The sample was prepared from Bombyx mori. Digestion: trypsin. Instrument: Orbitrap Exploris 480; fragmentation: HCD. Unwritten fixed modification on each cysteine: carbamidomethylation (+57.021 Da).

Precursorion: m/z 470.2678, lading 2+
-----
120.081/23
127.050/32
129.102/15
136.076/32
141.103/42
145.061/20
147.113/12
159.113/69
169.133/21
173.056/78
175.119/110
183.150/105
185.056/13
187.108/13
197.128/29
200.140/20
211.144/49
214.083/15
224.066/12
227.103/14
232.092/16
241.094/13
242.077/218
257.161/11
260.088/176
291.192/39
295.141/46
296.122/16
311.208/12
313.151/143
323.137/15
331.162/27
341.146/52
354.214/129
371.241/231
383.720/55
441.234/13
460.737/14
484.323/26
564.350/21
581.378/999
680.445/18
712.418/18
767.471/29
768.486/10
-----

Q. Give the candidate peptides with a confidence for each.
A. GDSVPIPVR
Chance of being right: 0.99

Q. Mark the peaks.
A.
a2: 145.061
int SV-CO: 159.113
int VP-CO: 169.133
b2: 173.056
y1: 175.119
int PI-CO: 183.150
int SV: 187.108
int VP: 197.128
int PI: 211.144
a3: 232.092
b3-H2O: 242.077
y2-NH3: 257.161
b3: 260.088
y5++: 291.192
b4-H2O: 341.146
y3-NH3: 354.214
y3: 371.241
y4: 484.323
y5-NH3: 564.350
y5: 581.378
y6: 680.445
y7: 767.471

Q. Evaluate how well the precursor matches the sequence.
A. The expected m/z is 470.2665, making the error +2.7 ppm.